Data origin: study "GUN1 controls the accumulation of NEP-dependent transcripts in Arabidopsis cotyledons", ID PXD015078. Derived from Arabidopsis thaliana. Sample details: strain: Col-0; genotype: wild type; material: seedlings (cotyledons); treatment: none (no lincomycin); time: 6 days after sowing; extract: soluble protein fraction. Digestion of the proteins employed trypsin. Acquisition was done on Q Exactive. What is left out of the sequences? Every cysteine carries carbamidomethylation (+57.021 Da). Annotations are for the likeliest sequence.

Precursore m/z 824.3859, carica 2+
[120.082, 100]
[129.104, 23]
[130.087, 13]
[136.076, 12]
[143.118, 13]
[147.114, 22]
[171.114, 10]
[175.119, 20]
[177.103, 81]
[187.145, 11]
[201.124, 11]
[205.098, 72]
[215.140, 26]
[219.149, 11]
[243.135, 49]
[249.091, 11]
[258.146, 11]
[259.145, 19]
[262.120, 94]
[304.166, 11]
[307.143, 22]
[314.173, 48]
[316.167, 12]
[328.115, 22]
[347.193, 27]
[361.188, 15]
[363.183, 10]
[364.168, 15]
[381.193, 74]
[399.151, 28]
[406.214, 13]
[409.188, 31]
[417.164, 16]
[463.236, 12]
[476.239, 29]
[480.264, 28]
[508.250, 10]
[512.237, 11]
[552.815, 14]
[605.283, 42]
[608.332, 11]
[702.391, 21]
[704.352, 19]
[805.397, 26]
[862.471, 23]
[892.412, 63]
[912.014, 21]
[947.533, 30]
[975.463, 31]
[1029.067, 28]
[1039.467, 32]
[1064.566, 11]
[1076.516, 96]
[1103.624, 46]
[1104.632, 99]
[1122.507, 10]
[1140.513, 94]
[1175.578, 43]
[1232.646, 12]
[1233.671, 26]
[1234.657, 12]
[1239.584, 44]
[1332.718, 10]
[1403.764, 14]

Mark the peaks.
120.082 -> imm. F, 1076.516 -> y10-64, 262.120 -> b3, 1140.513 -> y10, 177.103 -> a2, 381.193 -> a4, 205.098 -> b2, 1239.584 -> y11, 1175.578 -> y11-64, 605.283 -> y5, 1039.467 -> y9, 975.463 -> y9-64, 409.188 -> b4, 476.239 -> y4, 480.264 -> a5, 347.193 -> y3, 805.397 -> y7, 129.104 -> y1-18, 147.114 -> y1, 704.352 -> y6, 130.087 -> y1-17, 201.124 -> int VT, 258.146 -> y2-18, 304.166 -> int GFV, 249.091 -> int TM[Oxidation], 508.250 -> b5, 1122.507 -> y10-18

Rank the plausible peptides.
#1 GFGFVTM[Oxidation]STVEEAEK: 0.99

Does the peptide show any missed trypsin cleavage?
It has none.

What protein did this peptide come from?
RNA-binding protein CP31B, chloroplastic (CP31B, Q9FGS0), residues 155 to 169; the same sequence is also encoded elsewhere (other genes: 2).

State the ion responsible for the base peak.
It is imm. F at m/z 120.082: the immonium ion of phenylalanine.

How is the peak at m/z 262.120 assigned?
m/z 262.120 is b3: the first 3 residues (GFG), charge 1+.